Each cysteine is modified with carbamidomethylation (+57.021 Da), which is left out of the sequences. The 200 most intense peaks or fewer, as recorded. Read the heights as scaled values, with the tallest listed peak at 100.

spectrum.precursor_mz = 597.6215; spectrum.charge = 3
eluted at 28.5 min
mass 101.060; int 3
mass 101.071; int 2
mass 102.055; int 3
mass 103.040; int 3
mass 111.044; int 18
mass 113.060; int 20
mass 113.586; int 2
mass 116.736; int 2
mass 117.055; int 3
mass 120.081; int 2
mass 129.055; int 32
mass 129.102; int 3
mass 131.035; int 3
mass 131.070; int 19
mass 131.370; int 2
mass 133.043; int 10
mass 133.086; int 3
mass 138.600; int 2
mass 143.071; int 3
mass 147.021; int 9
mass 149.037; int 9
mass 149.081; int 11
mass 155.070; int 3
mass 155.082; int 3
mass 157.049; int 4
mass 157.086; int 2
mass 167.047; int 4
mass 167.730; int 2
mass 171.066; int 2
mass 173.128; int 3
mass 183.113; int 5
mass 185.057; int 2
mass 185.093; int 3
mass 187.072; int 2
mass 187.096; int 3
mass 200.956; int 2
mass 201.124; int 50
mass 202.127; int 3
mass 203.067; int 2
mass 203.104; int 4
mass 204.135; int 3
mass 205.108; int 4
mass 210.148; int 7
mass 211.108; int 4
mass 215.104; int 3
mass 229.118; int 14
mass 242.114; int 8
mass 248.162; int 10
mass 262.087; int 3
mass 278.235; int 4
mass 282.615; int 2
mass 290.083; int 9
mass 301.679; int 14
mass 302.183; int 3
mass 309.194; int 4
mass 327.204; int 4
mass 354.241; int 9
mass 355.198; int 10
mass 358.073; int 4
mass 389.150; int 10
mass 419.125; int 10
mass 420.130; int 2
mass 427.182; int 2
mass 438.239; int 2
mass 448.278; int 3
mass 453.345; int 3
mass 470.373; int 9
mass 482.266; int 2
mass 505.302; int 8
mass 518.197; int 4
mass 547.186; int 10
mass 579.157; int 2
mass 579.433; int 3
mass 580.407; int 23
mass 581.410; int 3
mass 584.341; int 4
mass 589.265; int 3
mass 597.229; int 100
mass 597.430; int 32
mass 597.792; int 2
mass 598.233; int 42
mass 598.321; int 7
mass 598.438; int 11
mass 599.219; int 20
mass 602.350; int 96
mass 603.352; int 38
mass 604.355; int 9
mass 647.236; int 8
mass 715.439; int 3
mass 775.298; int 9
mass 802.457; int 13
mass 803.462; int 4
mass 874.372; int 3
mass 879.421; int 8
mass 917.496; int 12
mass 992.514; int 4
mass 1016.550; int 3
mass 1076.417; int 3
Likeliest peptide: DICEEQVN[+0.9840]SLPGSITK, 99%
Monoisotopic mass: 1789.8404 Da
Precursor mass error: +1.3 ppm
Matched intensity: 45%
Backbone bonds with an ion: 12 of 15
Protein match: Complement C3 (C3, P01024)
Species: Homo sapiens
Neutral mass: 1789.843 Da
Stretches of unproven order: D1-I2, S13-I14, T15-K16
Peak assignments:
- 248.16: y_2
- 448.28: y_4
- 505.30: y_5
- 602.35: y_6
- 301.68: y_6++
- 715.44: y_7
- 802.46: y_8
- 917.50: y_9
- 1016.55: y_10
- 229.12: b_2
- 389.15: b_3
- 518.20: b_4
- 647.24: b_5
- 775.30: b_6
- 874.37: b_7
- 1076.42: b_9
- 129.10: y_1-H2O
- 584.34: y_6-H2O
- 211.11: b_2-H2O
- 201.12: a_2
- 155.08: int PG
- 185.06: int N[+0.9840]S-H2O
- 203.07: int N[+0.9840]S
- 215.10: int VN[+0.9840]
- 242.11: int PGS
- 262.09: int CE-CO
- 290.08: int CE
- 355.20: int SLPG
- 419.13: int CEE
- 547.19: int CEEQ
- 101.07: imm Q
- 102.06: imm E
- 133.04: imm C(cam)
- 202.13: a_2 M+1
- 302.18: y_6++ M+1
- 420.13: int CEE M+1
- 603.35: y_6 M+1
- 604.36: y_6 M+2
- 803.46: y_8 M+1

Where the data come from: The sample was sourced from Homo sapiens. The sample: material: high density lipoprotein (HDL) particles; clinical group: healthy control; fraction: SCX salt step 2 mM; method: 2D SCX/RP LC-MS/MS, Q Exactive. The sample was digested using trypsin. The experiment used HCD for fragmentation.